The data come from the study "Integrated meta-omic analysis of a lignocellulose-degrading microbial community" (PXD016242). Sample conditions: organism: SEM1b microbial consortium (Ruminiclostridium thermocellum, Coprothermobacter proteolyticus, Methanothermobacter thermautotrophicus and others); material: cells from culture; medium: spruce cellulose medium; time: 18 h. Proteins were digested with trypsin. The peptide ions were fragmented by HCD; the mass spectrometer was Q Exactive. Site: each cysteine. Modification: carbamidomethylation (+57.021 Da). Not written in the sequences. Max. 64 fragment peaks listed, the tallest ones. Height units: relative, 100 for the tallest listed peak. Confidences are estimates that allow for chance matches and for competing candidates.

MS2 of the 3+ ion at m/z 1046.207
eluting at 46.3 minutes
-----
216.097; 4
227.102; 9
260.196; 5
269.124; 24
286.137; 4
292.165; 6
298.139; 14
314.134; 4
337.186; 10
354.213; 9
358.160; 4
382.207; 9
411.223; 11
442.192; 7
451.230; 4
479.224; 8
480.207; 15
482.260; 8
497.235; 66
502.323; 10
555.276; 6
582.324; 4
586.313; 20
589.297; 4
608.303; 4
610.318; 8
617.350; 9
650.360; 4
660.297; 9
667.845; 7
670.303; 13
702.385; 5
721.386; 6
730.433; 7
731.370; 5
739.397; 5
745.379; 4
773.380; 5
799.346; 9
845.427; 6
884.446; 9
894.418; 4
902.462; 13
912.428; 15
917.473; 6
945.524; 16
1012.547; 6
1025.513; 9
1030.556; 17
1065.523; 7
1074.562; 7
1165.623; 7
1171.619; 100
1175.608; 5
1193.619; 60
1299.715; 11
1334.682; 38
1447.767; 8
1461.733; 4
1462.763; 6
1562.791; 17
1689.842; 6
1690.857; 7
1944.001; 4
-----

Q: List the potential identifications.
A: KYPAELAGSLYPNGIDIYPESQLDELIK (confident)

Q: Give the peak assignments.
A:
y2: 260.196
y4: 502.323
y5: 617.350
y6: 730.433
y8: 945.524
y9: 1074.562
y10: 1171.619
y10++: 586.313
y11: 1334.682
y11++: 667.845
y12: 1447.767
y13: 1562.791
y17: 1944.001
b2: 292.165
b5: 589.297
b6: 702.385
b9: 917.473
b10: 1030.556
b11: 1193.619
b14: 1461.733
b14++: 731.370
b16: 1689.842
b16++: 845.427
y13-NH3++: 773.380
b10-H2O: 1012.547
b11-H2O: 1175.608
a11: 1165.623
int SQ: 216.097
int PE: 227.102
int PNG: 269.124
int GID: 286.137
int PAE: 298.139
int PES: 314.134
int LDE: 358.160
int PNGI: 382.207
int PAEL: 411.223
int PESQ: 442.192
int PAELA: 482.260
int PNGID: 497.235
int PESQL: 555.276
int PNGIDI: 610.318
int PESQLD: 670.303
b16 M+1: 1690.857